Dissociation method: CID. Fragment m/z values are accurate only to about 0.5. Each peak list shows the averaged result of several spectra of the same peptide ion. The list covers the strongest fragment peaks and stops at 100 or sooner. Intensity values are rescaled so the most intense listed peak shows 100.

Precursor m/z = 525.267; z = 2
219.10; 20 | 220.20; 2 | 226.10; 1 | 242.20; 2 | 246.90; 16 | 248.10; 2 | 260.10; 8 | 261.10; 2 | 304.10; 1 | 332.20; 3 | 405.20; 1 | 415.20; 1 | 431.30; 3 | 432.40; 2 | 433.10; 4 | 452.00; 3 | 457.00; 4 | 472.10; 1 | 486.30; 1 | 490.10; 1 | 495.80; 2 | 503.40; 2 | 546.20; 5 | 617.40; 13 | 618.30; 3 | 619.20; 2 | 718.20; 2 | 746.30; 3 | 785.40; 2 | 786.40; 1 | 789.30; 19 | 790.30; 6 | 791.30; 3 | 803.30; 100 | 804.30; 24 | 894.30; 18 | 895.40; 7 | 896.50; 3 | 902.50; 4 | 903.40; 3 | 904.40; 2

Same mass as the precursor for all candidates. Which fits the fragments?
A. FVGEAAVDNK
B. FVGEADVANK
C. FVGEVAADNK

FVGEADVANK, choice B. A count of matched b and y ions gives 12 for A, 15 for B and 12 for C.

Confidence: confident
Identified fragments:
- 261.10: y2
- 332.20: y3
- 431.30: y4
- 546.20: y5
- 617.40: y6
- 746.30: y7
- 803.30: y8
- 902.50: y9
- 246.90: b2
- 304.10: b3
- 433.10: b4
- 619.20: b6
- 718.20: b7
- 789.30: b8
- 903.40: b9
- 219.10: a2
- 618.30: y6 isotope
- 790.30: b8 isotope
- 804.30: y8 isotope